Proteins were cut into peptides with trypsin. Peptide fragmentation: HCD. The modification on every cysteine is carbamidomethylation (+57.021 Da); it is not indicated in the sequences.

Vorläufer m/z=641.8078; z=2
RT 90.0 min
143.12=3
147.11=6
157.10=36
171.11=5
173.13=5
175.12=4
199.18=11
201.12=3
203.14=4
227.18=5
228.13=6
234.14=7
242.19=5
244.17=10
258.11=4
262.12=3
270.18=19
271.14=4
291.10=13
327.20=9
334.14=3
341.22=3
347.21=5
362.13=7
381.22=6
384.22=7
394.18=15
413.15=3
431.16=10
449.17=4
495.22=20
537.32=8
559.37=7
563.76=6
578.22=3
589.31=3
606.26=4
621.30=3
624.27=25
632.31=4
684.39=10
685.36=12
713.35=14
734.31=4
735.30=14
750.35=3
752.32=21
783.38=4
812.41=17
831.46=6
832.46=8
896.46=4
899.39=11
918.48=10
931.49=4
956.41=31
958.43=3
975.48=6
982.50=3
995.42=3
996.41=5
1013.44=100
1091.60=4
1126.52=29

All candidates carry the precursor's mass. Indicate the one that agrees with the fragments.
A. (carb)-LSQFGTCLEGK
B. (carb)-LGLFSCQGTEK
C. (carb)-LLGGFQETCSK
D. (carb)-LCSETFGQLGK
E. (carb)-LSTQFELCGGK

Answer: C ((carb)-LLGGFQETCSK). b and y ions with a match: 4 for A, 6 for B, 15 for C, 4 for D and 4 for E.

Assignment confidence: very high
Marked peaks:
mz,ion
147.11,y1+
234.14,y2+
394.18,y3+
495.22,y4+
624.27,y5+
752.32,y6+
899.39,y7+
956.41,y8+
1013.44,y9+
1126.52,y10+
563.76,y10++
157.10,b1+
270.18,b2+
327.20,b3+
384.22,b4+
606.26,y5-H2O+
734.31,y6-H2O+
735.30,y6-NH3+
995.42,y9-H2O+
996.41,y9-NH3+
242.19,a2+
143.12,int. LG-CO
171.11,int. LG
228.13,int. LGG
258.11,int. QE
262.12,int. GGF